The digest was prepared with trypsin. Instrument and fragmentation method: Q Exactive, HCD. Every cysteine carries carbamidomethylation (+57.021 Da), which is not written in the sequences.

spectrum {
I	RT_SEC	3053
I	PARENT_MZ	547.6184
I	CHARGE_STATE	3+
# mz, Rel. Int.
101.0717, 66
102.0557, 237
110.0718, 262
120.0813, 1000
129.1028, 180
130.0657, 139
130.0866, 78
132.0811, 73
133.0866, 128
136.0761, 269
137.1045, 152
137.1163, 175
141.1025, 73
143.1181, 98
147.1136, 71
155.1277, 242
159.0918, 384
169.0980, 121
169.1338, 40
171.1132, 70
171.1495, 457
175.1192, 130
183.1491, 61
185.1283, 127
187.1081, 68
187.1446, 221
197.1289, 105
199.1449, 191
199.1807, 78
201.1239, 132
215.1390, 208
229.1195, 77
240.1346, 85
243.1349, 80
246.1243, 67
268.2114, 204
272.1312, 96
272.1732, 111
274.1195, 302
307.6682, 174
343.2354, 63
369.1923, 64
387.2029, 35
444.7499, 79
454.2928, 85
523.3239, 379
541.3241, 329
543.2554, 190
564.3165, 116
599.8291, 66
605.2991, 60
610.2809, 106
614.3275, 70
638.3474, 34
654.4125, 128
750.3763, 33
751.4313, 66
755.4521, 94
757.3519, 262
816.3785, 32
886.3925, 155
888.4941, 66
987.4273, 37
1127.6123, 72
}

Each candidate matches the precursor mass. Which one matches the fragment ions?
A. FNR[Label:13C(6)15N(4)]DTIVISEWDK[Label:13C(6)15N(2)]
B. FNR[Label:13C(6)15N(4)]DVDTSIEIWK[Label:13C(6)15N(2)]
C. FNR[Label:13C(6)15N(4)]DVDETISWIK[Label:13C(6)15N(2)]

Pick C, FNR[Label:13C(6)15N(4)]DVDETISWIK[Label:13C(6)15N(2)]. b and y ions matched to peaks: 3 for A, 5 for B and 10 for C.

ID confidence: 0.99
Peak annotations: immonium E (102.0557); immonium F (120.0813); y1-18 (137.1163); y1 (155.1277); immonium W (159.0918); y2 (268.2114); b4^2+ (272.1312); int. ISW-18 (369.1923); int. ISW (387.2029); y3 (454.2928); y4 (541.3241); b4 (543.2554); y5 (654.4125); y6 (755.4521); b6 (757.3519); b7 (886.3925)